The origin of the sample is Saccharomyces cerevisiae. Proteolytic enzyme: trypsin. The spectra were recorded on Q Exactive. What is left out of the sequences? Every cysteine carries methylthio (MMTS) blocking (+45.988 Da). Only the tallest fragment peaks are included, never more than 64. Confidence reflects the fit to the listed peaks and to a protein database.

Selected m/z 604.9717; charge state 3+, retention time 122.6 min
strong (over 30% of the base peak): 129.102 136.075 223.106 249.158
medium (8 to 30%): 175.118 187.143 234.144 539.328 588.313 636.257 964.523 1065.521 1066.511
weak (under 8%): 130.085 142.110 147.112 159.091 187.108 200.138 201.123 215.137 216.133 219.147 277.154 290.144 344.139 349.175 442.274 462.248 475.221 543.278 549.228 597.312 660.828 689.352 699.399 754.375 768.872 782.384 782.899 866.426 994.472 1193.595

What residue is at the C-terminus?
Residue: lysine (K).

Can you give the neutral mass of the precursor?
In daltons, 1811.893, from (m/z − 1.00728) × 3.

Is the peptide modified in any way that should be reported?
No, none.

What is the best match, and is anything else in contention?
1. YLDDLKAQFQELDSK: 0.99

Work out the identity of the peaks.
129.102  y1-H2O
130.085  y1-NH3
136.075  immonium Y
147.112  y1
200.138  int(KA)
216.133  y2-H2O
234.144  y2
249.158  a2
277.154  b2
349.175  y3
462.248  y4
588.313  y10-H2O 2+
597.312  y10 2+
768.872  y13 2+
866.426  y7
994.472  y8
1065.521  y9
1193.595  y10

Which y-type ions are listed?
y1, y2, y3, y4, y7, y8, y9, y10 and y13.

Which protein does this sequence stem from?
26S proteasome regulatory subunit RPN9 (RPN9, Q04062), residues 98 to 112.

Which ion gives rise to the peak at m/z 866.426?
m/z: 866.426 | Ion: y7 | Description: the last 7 residues (FQELDSK), charge 1+